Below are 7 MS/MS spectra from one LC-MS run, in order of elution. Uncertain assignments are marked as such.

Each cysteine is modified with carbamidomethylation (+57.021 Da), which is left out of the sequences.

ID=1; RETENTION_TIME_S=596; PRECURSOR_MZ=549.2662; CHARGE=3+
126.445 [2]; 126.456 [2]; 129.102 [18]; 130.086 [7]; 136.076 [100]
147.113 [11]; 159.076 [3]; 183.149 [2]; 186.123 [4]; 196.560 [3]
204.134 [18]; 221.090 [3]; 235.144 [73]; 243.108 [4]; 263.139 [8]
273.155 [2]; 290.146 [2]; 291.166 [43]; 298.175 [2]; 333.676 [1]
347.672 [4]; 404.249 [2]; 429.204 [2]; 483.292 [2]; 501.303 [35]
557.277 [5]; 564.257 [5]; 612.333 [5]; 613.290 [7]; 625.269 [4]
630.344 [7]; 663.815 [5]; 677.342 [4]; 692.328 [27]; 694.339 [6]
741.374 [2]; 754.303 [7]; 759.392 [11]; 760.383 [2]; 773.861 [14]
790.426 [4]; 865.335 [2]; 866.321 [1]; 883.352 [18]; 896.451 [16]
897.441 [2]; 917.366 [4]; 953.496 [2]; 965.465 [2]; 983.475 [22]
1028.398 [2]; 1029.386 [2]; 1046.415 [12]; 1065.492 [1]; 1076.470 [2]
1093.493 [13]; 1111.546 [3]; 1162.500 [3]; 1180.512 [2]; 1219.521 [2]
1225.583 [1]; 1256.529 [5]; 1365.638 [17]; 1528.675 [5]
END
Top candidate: VYGTNQSHEEPISGK (prob. 0.99)
PTMs: none; Formula: C70H108N20O26; Specificity: one end was not made by the enzyme
What each peak is: {"y_1-H2O": 129.102, "y_1-NH3": 130.086, "imm(Y)": 136.076, "y_1": 147.113, "internal-GT": 159.076, "y_2-H2O": 186.123, "y_2": 204.134, "internal-YG": 221.090, "a_2": 235.144, "internal-NQ": 243.108, "b_2": 263.139, "y_3-H2O": 273.155, "y_3": 291.166, "internal-PIS": 298.175, "y_4": 404.249, "y_5-H2O": 483.292, "y_5": 501.303, "y_6-H2O": 612.333, "y_11^2": 613.290, "y_6": 630.344, "y_12^2": 663.815, "y_13^2": 692.328, "y_7-H2O": 741.374, "y_7": 759.392, "y_14^2": 773.861, "y_8": 896.451, "y_9-H2O": 965.465, "y_9": 983.475, "y_10": 1111.546, "y_11": 1225.583, "y_13-H2O": 1365.638}

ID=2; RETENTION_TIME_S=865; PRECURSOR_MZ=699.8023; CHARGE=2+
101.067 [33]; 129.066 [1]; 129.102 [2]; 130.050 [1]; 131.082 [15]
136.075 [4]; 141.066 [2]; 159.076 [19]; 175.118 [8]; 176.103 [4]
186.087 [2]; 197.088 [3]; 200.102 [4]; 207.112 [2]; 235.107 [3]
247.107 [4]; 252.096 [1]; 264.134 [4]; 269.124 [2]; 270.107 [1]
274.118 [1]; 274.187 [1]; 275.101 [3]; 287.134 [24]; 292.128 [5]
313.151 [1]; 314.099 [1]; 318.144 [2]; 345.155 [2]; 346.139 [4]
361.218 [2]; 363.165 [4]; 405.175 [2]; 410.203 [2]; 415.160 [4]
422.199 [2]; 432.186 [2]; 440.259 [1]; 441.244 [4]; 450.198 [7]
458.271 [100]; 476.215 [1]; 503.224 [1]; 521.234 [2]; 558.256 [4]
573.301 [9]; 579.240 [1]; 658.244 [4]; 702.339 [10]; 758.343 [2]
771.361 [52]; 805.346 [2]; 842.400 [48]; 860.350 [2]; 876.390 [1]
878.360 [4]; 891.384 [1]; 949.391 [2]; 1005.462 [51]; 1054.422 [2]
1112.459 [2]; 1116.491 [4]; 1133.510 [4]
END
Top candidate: unassigned

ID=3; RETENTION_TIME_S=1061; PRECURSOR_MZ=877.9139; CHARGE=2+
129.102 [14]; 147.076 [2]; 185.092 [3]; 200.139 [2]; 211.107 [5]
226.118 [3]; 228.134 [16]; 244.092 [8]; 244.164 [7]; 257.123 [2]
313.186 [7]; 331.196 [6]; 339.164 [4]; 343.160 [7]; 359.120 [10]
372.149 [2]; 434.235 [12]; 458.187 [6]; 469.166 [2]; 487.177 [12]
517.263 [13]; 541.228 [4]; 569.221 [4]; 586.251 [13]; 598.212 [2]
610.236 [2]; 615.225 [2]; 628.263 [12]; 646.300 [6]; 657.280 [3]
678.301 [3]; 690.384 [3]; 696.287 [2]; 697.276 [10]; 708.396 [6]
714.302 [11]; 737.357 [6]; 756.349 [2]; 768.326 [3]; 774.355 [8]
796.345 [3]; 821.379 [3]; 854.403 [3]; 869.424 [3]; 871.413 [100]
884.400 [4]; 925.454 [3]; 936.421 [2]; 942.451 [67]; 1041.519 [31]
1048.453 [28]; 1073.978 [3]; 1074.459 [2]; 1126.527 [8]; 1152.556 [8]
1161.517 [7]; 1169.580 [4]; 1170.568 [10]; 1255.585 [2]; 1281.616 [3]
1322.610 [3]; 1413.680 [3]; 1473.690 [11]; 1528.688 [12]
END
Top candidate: VQDDQQVAPGAEGESPK (prob. 0.99)
PTMs: none; Formula: C72H115N21O30; Specificity: one end was not made by the enzyme
What each peak is: {"y_1-H2O": 129.102, "internal-SP": 185.092, "a_2": 200.139, "b_2-NH3": 211.107, "internal-APG": 226.118, "b_2": 228.134, "internal-QD": 244.092, "y_2": 244.164, "internal-QQ": 257.123, "y_3-H2O": 313.186, "y_3": 331.196, "b_3": 343.160, "internal-QDD": 359.120, "internal-DQQ": 372.149, "b_4": 458.187, "internal-QDDQ": 487.177, "y_5": 517.263, "internal-PGAEGE": 541.228, "b_5-NH3": 569.221, "b_5": 586.251, "y_6": 646.300, "b_6-H2O": 696.287, "b_6-NH3": 697.276, "b_6": 714.302, "y_8-H2O": 756.349, "y_8": 774.355, "b_7-NH3": 796.345, "y_9": 871.413, "b_8": 884.400, "y_10": 942.451, "y_11": 1041.519, "y_12-NH3": 1152.556, "y_12": 1169.580}

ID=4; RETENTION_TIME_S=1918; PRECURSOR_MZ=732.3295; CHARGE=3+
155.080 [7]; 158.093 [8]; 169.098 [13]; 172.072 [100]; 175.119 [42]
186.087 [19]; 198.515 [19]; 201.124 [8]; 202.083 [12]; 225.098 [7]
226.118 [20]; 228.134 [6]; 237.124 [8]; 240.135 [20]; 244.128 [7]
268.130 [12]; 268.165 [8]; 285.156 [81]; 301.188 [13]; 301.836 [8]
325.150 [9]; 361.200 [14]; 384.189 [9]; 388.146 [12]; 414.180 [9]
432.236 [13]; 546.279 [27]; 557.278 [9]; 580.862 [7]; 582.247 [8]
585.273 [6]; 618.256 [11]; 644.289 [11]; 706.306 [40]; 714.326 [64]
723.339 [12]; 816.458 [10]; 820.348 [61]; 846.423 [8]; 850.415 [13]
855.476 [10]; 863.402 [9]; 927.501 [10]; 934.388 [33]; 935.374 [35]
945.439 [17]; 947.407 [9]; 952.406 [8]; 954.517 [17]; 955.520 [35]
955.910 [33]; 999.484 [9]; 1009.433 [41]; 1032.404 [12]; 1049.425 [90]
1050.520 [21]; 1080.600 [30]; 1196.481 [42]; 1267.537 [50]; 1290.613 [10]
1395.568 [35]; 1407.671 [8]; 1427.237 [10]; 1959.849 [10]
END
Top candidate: NGISNADKQAFNN(deam)NCNAWR (prob. 0.70); alternatively NGISNADKQAFN(deam)NNCNAWR (prob. 0.25)
What each peak is under the best match: {"y_1-NH3": 158.093, "b_2": 172.072, "y_1": 175.119, "internal-NA": 186.087, "internal-IS": 201.124, "internal-SN": 202.083, "internal-DK": 244.128, "b_3-NH3": 268.130, "b_3": 285.156, "y_2": 361.200, "internal-SNAD": 388.146, "y_3": 432.236, "y_4": 546.279, "b_6": 557.278, "y_5": 706.306, "y_6": 820.348, "y_7": 935.374, "y_16-NH3^2": 947.407, "y_16^2": 955.910, "b_10": 999.484, "y_8-NH3": 1032.404, "y_8": 1049.425, "y_9": 1196.481, "y_10": 1267.537, "y_11": 1395.568}

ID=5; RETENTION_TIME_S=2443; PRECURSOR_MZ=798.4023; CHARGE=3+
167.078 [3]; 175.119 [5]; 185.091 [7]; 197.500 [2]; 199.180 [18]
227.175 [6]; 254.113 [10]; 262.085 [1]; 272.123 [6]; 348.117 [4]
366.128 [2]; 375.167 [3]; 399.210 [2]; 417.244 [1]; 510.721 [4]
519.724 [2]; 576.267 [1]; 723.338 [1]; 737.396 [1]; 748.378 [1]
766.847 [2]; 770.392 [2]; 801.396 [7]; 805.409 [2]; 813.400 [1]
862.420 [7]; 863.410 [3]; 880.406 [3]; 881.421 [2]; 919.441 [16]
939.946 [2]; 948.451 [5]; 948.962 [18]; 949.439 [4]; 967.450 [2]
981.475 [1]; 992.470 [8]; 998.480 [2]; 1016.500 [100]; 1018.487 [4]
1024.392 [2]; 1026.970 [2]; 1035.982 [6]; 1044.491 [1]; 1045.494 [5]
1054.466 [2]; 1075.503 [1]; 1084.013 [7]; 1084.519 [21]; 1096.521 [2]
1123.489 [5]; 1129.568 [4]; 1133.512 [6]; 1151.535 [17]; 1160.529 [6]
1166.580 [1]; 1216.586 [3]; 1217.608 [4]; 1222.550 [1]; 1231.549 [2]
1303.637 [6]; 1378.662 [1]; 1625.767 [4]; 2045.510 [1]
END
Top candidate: LLPSSPSSPSHSSLPGGGTTELER (prob. 0.90)
PTMs: none; Formula: C101H165N29O38; Specificity: one end was not made by the enzyme
What each peak is: {"y_1": 175.119, "internal-PS": 185.091, "a_2": 199.180, "b_2": 227.175, "internal-PSS-H2O": 254.113, "internal-PSS": 272.123, "y_3": 417.244, "y_6": 748.378, "y_7": 805.409, "y_8": 862.420, "y_9": 919.441, "y_19-NH3^2": 939.946, "y_19^2": 948.451, "y_10-H2O": 998.480, "y_10": 1016.500, "y_21-NH3^2": 1026.970, "y_22-NH3^2": 1075.503, "y_22^2": 1084.013, "y_11": 1129.568, "y_13": 1303.637}

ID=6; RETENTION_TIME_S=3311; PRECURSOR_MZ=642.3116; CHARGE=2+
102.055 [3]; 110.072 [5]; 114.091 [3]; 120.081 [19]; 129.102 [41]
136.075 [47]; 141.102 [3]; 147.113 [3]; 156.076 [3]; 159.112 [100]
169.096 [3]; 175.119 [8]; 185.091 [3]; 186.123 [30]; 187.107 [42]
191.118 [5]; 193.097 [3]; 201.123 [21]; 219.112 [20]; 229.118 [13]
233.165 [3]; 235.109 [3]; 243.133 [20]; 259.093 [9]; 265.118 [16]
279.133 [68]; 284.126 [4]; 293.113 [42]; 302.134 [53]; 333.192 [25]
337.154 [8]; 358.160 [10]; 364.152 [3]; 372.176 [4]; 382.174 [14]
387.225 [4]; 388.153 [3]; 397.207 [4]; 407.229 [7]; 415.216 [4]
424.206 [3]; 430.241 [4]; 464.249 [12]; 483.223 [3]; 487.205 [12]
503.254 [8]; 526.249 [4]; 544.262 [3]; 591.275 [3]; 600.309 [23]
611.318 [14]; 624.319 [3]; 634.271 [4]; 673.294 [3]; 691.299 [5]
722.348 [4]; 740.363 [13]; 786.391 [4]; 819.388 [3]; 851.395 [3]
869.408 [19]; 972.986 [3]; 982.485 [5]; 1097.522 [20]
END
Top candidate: SVDLEEFGKPY (prob. 0.99)
PTMs: none; Formula: C59H86N12O20; Specificity: one end was not made by the enzyme
What each peak is: {"imm(E)": 102.055, "imm(F)": 120.081, "imm(Y)": 136.075, "a_2": 159.112, "b_2-H2O": 169.096, "internal-GK": 186.123, "b_2": 187.107, "internal-DL-CO": 201.123, "internal-DL": 229.118, "internal-LE": 243.133, "internal-EE": 259.093, "y_2": 279.133, "b_3-H2O": 284.126, "b_3": 302.134, "internal-FGK": 333.192, "internal-DLE": 358.160, "internal-LEE": 372.176, "a_4": 387.225, "b_4-H2O": 397.207, "y_3": 407.229, "b_4": 415.216, "internal-FGKP": 430.241, "y_4": 464.249, "internal-DLEE": 487.205, "b_9^2": 503.254, "b_5-H2O": 526.249, "b_5": 544.262, "y_5": 611.318, "b_6": 673.294, "y_6-H2O": 722.348, "y_6": 740.363, "y_7-H2O": 851.395, "y_7": 869.408, "y_8": 982.485, "y_9": 1097.522}

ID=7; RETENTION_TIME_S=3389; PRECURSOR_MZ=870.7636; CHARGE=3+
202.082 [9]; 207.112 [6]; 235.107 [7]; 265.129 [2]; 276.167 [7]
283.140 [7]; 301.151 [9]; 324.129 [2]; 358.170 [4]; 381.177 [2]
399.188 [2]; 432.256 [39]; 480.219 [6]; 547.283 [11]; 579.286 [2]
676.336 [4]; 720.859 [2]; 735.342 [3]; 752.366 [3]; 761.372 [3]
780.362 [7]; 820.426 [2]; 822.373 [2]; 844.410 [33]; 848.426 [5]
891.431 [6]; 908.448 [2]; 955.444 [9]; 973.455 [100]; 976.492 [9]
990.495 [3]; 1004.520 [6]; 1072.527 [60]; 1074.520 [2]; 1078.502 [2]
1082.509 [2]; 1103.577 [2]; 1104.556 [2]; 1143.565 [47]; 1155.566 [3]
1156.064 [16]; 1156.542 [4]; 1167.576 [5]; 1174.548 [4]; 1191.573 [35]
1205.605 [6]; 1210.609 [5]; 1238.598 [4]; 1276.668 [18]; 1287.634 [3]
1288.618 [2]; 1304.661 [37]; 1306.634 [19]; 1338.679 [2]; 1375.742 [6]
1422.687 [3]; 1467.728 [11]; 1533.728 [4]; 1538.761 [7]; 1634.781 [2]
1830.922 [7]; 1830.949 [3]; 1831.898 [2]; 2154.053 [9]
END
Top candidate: NSVGVGEHPVTGGIYAVEN(-nh3)SIDGVTR (prob. 0.70); alternatively none of these (prob. 0.30)
What each peak is: {"b_2": 202.082, "internal-YA-CO": 207.112, "internal-YA": 235.107, "y_2": 276.167, "b_3-H2O": 283.140, "b_3": 301.151, "internal-GEH": 324.129, "b_4": 358.170, "y_4": 432.256, "y_5": 547.283, "a_8": 752.366, "b_16-NH3^2": 761.372, "b_8": 780.362, "y_8": 844.410, "y_9-H2O": 955.444, "y_9": 973.455, "b_10": 976.492, "y_10": 1072.527, "y_11": 1143.565, "y_23^2": 1155.566, "b_13-NH3": 1174.548, "b_13": 1191.573, "a_14": 1276.668, "b_14-NH3": 1287.634, "y_12-H2O": 1288.618, "b_14": 1304.661, "y_12": 1306.634, "b_15": 1467.728, "b_16": 1538.761, "y_18": 1830.922, "y_21": 2154.053}

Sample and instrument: Derived from Sordaria macrospora. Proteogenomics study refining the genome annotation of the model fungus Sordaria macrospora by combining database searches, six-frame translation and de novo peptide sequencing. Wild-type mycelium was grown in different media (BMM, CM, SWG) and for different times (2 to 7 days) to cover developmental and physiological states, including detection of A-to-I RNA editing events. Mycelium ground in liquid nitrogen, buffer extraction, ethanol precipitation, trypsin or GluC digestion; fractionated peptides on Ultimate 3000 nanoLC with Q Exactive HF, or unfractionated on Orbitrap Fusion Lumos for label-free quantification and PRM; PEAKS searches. Recorded for this sample: strain: R19027 (wild type); genotype: wild type; genome: PRJNA391581; material: mycelium; time: 7 days; medium: BMM liquid medium; method: trypsin digestion, pH 8. The digestion used trypsin.